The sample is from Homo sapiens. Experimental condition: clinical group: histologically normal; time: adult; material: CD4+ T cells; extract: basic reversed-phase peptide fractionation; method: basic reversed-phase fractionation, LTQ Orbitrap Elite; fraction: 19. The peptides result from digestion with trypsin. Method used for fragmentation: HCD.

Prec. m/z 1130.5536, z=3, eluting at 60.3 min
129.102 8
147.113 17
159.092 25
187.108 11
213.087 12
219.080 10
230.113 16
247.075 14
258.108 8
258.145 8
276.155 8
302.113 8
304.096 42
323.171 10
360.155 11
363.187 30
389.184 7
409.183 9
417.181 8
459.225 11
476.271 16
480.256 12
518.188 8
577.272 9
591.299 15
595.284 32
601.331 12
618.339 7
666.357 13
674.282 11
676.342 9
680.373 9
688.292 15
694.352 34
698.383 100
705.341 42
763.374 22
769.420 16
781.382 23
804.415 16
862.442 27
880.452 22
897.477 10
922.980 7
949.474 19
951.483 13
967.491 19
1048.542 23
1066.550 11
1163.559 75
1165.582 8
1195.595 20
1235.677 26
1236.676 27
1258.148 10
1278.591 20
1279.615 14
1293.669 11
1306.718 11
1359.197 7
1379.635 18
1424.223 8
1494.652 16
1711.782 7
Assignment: DMGLQEMAGQLQAATHQGSGAAPAGIQAPPQSAAK picked at isotope +1, probable, 90%
Calculated monoisotopic mass: 3387.6300 Da | Intensity explained: 34% | Taxon: Homo sapiens
Identified fragments: 129.102 [y(1)-H2O] | 147.113 [y(1)] | 219.080 [a(2)] | 230.113 [int. SAA] | 247.075 [b(2)] | 304.096 [b(3)] | 323.171 [int. PPQ] | 389.184 [a(4)] | 417.181 [b(4)] | 601.331 [y(6)] | 618.339 [y(13)(2+)] | 674.282 [b(6)] | 680.373 [y(7)-H2O] | 698.383 [y(7)] | 769.420 [y(8)] | 880.452 [y(9)-NH3] | 897.477 [y(9)] | 1235.677 [y(13)] | 1236.676 [y(13) iso1] | 1306.718 [y(14)]